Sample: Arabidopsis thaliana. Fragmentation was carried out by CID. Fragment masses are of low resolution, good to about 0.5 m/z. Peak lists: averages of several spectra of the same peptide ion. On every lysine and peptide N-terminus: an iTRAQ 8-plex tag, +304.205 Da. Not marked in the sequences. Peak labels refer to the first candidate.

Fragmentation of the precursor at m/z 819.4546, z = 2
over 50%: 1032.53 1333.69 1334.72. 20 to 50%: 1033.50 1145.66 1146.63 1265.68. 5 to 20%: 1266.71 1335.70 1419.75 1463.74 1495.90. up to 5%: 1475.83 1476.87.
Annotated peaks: y10 at 1032.53, y11 at 1145.66, b10 at 1265.68, b12 at 1463.74, y10 13C at 1033.50, y11 13C at 1146.63, b10 13C at 1266.71
Assignment: GMIGMVSIGDVVR, probability 90%
Theoretical neutral mass: 1636.8947 Da; Explained intensity: 57%; Bonds covered: 4 of 12; From protein: CBS domain-containing protein CBSX3, mitochondrial (CBSX3, Q9LEV3); Protein's organism: Arabidopsis thaliana; Residues the ladder does not order: G1-M2, G4-D10